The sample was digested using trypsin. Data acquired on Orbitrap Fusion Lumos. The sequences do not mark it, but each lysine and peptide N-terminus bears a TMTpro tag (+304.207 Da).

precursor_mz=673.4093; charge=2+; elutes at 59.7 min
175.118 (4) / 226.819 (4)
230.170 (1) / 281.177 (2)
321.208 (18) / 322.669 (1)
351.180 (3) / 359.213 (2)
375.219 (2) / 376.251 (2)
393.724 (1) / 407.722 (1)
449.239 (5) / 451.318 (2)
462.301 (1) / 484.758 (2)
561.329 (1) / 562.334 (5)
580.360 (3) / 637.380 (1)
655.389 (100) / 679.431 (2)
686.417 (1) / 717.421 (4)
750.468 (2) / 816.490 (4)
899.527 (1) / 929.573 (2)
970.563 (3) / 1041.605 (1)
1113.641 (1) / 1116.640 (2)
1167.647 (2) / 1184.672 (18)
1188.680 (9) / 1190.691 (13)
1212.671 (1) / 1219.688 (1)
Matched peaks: 175.118 y1 +R, 686.417 y6, 899.527 y8 +NV, 970.563 y9 +A, 376.251 b1 +A, 561.329 b3 +AN, 717.421 b5 +VG, 816.490 b6 +V, 929.573 b7 +I
Sequence: AANVGVIIER, fairly high
Modifications: only the fixed ones; Formula: C53[13C]7H105N15[15N]2O17; Calculated monoisotopic mass: 1344.8050 Da; Precursor error: -0.7 ppm; Explained intensity: 10%; Observed mass: 1344.804 Da